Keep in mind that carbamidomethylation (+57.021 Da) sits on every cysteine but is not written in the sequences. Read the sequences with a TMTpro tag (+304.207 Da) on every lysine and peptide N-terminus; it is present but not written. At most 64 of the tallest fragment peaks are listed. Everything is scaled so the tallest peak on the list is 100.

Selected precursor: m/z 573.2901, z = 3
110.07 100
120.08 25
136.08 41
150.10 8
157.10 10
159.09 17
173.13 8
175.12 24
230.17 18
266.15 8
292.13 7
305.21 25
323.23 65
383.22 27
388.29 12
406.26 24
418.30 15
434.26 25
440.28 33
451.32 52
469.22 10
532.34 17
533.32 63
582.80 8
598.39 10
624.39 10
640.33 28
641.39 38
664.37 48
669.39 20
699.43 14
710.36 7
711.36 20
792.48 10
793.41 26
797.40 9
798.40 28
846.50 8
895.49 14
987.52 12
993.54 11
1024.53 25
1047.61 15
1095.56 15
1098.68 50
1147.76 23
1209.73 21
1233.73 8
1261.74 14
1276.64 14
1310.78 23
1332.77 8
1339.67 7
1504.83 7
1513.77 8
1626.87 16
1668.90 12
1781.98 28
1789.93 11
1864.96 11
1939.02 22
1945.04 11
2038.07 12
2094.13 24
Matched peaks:
y1 +R	175.12
y3 +MY	469.22
y6 +AGI	710.36
y7 +S	797.40
b1 +E	434.26
b2 +V	533.32
b3 +M	664.37
b4 +E	793.41
a1	406.26
imm. Y	136.08
whole tag	305.21
Likeliest peptide: EVMEQSAGIMYR
Estimated probability: 0.99
Modifications: only the fixed ones; Calculated mass: 1716.8500 Da; Mass error: -0.9 ppm; Cleavages seen: 8 of 11; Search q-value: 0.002; Residues whose order the peaks leave open: A7-I9, M10-Y11

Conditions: The sample was prepared from Rattus norvegicus. The sample: material: hippocampus; time: young adult (8 weeks old at start); tmt mix: ethanol gavage and water gavage rats; fraction: 20. The protein sample was treated with trypsin for digestion. Spectra were acquired on Q Exactive HF.